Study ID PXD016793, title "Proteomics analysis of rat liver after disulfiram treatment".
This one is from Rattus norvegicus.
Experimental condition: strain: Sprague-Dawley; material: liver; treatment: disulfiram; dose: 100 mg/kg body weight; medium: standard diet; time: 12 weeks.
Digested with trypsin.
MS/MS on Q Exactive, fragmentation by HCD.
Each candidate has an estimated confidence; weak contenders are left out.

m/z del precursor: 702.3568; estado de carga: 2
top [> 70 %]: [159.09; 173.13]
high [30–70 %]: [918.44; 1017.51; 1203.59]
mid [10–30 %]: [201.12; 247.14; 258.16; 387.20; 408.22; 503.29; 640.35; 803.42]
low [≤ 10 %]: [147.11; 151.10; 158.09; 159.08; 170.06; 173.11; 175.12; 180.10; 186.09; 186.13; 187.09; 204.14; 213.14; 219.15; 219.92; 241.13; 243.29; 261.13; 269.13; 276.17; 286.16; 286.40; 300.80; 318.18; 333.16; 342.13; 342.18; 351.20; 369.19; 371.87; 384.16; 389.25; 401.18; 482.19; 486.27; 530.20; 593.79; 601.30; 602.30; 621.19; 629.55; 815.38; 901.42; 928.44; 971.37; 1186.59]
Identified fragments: y1 +R (175.12); y2 +T (276.17); y3 +I (389.25); y4 +N (503.29); y5 +H (640.35); y6 +Y (803.42); y7 +D (918.44); y8 +V (1017.51); y9 +W (1203.59); y9^2 (602.30); b2 +TV (201.12); b3 +W (387.20); b4 +V (486.27); b5 +D (601.30); b7 +YH (901.42); y1-NH3 (158.09); y9-NH3^2 (593.79); b3-H2O (369.19); a2 (173.13); int(VW-CO) (258.16); int(VW) (286.16); int(WVD) (401.18); imm(W) (159.09)
Candidate sequences:
- TVWVDYHNITR | 0.99
Formula: C64H94N18O18
Theoretical neutral mass: 1402.6993 Da
Error: -0.2 ppm
Precursor neutral mass: 1402.699 Da
Residues whose order the peaks leave open: T1-V2